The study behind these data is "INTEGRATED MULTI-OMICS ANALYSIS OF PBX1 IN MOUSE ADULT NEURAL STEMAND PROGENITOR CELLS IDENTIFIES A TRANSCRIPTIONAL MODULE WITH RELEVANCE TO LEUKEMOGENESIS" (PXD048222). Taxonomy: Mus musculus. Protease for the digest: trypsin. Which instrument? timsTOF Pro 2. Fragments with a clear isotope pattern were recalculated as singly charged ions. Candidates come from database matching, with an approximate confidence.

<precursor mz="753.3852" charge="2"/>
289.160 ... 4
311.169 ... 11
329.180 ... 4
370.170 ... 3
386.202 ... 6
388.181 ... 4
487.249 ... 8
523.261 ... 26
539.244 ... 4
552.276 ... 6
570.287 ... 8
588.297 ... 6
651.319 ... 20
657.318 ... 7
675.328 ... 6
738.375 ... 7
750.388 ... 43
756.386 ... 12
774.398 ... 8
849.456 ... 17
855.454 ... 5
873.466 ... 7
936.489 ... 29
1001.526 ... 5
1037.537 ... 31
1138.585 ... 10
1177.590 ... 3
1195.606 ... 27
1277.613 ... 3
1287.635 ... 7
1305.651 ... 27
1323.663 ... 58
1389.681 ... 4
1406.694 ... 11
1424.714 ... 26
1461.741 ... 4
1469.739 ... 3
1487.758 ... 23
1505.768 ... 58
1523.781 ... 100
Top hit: no confident match